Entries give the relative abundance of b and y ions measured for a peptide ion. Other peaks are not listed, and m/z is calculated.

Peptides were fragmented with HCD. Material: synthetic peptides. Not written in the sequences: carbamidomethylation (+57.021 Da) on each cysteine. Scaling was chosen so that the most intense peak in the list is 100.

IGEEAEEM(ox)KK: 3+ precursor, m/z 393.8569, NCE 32
```text
147.113 = 100 <y1>
171.113 = 24 <b2>
275.208 = 41 <y2>
300.155 = 9 <b3>
340.668 = 11 <y5^2>
376.186 = 35 <y6^2>
422.243 = 35 <y3>
440.708 = 24 <y7^2>
505.229 = 9 <y8^2>
533.740 = 50 <y9^2>
551.286 = 48 <y4>
680.328 = 72 <y5>
751.365 = 98 <y6>
880.408 = 54 <y7>
```

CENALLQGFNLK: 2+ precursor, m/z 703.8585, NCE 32
```text
147.113 = 14 <y1>
260.197 = 15 <y2>
290.081 = 59 <b2>
374.240 = 25 <y3>
404.123 = 70 <b3>
475.161 = 61 <b4>
521.308 = 11 <y4>
578.330 = 64 <y5>
588.245 = 14 <b5>
701.329 = 4 <b6>
706.388 = 51 <y6>
819.472 = 100 <y7>
932.556 = 61 <y8>
1003.594 = 33 <y9>
1117.636 = 49 <y10>
1246.679 = 3 <y11>
```

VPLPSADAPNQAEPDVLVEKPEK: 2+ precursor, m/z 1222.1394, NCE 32
```text
147.113 = 6 <y1>
197.128 = 52 <b2>
276.155 = 3 <y2>
310.213 = 19 <b3>
373.208 = 100 <y3>
407.265 = 6 <b4>
494.297 = 3 <b5>
501.303 = 55 <y4>
565.334 = 10 <b6>
630.346 = 32 <y5>
680.361 = 48 <b7>
729.414 = 26 <y6>
751.398 = 45 <b8>
842.498 = 23 <y7>
846.944 = 19 <y15^2>
882.462 = 16 <y16^2>
941.567 = 26 <y8>
962.494 = 6 <b10>
1067.537 = 81 <y20^2>
1090.553 = 10 <b11>
1124.079 = 10 <y21^2>
1153.646 = 74 <y10>
1161.590 = 10 <b12>
1172.605 = 16 <y22^2>
1282.689 = 16 <y11>
1290.632 = 42 <b13>
1353.726 = 23 <y12>
1481.785 = 3 <y13>
1502.712 = 3 <b15>
1595.828 = 6 <y14>
1601.781 = 3 <b16>
1692.880 = 58 <y15>
1763.917 = 19 <y16>
1813.933 = 3 <b18>
1878.944 = 6 <y17>
```

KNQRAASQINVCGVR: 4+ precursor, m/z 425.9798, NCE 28
```text
175.119 = 12 <y1>
246.123 = 6 <y4^2>
274.187 = 4 <y2>
295.658 = 6 <y5^2>
331.209 = 55 <y3>
335.193 = 2 <b6^2>
371.204 = 2 <b3>
378.709 = 6 <b7^2>
404.227 = 5 <b11^3>
442.738 = 100 <b8^2>
444.238 = 1 <y12^3>
491.239 = 68 <y4>
499.281 = 35 <b9^2>
556.302 = 44 <b10^2>
590.308 = 24 <y5>
598.342 = 1 <b5>
605.836 = 15 <b11^2>
669.379 = 2 <b6>
704.351 = 12 <y6>
884.470 = 3 <b8>
```

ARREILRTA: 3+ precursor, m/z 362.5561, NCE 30
```text
191.103 = 19 <y2>
192.627 = 24 <b3^2>
228.146 = 10 <b2>
257.148 = 33 <b4^2>
313.690 = 10 <b5^2>
347.204 = 29 <y3>
370.232 = 14 <b6^2>
429.761 = 19 <y7^2>
460.288 = 100 <y4>
573.372 = 38 <y5>
702.414 = 14 <y6>
```

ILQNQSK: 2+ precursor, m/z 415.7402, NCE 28
```text
147.113 = 5 <y1>
227.175 = 27 <b2>
234.145 = 7 <y2>
302.656 = 1 <y5^2>
355.234 = 3 <b3>
359.198 = 14 <y6^2>
362.203 = 6 <y3>
476.246 = 30 <y4>
604.305 = 100 <y5>
717.389 = 79 <y6>
```

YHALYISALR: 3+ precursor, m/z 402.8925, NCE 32
```text
175.119 = 66 <y1>
223.640 = 2 <y4^2>
288.203 = 16 <y2>
301.130 = 25 <b2>
359.240 = 19 <y3>
372.167 = 41 <b3>
446.272 = 100 <y4>
485.251 = 28 <b4>
559.356 = 11 <y5>
648.314 = 18 <b5>
761.398 = 1 <b6>
```